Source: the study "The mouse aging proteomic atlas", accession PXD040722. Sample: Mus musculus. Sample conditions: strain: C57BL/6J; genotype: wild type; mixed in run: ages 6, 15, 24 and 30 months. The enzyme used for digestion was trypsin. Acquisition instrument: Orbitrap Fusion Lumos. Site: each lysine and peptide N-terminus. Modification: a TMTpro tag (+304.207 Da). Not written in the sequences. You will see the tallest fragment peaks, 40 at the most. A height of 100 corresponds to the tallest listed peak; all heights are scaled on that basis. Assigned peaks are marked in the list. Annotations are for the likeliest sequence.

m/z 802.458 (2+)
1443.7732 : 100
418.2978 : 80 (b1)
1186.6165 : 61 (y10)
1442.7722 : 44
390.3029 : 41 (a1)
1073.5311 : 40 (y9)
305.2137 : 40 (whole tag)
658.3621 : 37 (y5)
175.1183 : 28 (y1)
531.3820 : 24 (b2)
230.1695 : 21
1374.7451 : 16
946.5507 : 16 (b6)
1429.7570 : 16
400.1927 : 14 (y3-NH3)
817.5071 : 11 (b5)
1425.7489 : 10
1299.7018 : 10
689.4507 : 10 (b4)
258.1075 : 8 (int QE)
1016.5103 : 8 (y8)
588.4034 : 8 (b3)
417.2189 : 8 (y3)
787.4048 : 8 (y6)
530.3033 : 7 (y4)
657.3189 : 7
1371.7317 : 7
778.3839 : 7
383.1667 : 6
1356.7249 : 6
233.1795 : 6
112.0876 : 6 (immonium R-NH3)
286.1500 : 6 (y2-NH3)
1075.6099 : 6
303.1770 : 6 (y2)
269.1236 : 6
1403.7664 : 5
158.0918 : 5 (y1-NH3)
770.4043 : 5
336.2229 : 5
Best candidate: IIGTQEQLNQR, probability 99%
Chemical formula: C62[13C]7H119N19[15N]2O22 | Calculated monoisotopic mass: 1602.9014 Da | Bonds covered: 10 of 10 | Source protein: Spectrin beta chain (Sptbn2, Q68FG2)